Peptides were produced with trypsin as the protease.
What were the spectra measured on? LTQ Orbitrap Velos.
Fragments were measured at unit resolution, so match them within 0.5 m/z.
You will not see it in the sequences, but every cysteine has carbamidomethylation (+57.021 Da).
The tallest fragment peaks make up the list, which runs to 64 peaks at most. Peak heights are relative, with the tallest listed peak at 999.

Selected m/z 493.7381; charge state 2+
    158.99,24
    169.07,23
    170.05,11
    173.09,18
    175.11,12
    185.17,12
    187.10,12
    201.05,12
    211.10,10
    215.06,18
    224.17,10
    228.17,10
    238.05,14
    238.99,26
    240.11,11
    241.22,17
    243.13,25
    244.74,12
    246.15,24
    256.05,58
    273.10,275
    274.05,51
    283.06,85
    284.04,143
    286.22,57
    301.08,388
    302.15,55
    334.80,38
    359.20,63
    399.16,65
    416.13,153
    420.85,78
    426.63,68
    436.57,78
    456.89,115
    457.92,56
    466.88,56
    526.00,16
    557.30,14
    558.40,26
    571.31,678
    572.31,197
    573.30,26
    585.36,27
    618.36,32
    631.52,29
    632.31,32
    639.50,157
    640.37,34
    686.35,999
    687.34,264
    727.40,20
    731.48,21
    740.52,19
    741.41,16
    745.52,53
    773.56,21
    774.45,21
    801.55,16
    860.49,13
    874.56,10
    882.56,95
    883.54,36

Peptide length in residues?
Residue count: 8.

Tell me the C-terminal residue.
Arginine, R.

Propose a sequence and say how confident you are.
{"NWDPDLAR": 0.99}

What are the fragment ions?
175.11 [y1+]; 246.15 [y2+]; 359.20 [y3+]; 571.31 [y5+]; 286.22 [y5++]; 686.35 [y6+]; 301.08 [b2+]; 416.13 [b3+]; 283.06 [b2-H2O+]; 284.04 [b2-NH3+]; 399.16 [b3-NH3+]; 273.10 [a2+]; 158.99 [imm(W)]; 572.31 [y5+ isotope]; 687.34 [y6+ isotope]

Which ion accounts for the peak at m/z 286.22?
Assignment for m/z 286.22: y5++, i.e. the last 5 residues (PDLAR), charge 2+.

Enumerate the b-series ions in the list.
b2 and b3.